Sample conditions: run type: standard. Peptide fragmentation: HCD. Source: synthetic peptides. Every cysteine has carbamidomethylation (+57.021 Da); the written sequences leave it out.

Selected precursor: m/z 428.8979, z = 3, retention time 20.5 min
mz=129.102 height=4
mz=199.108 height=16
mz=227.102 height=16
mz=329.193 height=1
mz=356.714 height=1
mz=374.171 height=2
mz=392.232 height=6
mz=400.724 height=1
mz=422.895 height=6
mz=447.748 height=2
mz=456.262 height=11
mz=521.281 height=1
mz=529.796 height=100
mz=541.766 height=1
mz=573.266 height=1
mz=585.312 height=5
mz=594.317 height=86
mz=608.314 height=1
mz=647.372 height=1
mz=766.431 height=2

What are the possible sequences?
PEFQAVQRGPR - 99%

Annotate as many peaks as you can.
329.193: y3, 356.714: y6++, 392.232: y7++, 456.262: y8++, 529.796: y9++, 594.317: y10++, 227.102: b2, 374.171: b3, 573.266: b5, 766.431: y7-NH3, 447.748: y8-NH3++, 521.281: y9-NH3++, 585.312: y10-H2O++, 199.108: a2, 422.895: precursor-H2O+++

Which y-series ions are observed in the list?
y3, y6, y7, y8, y9 and y10.

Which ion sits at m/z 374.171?
It is b3 at m/z 374.171: the first 3 residues (PEF), charge 1+.

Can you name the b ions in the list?
b2, b3 and b5.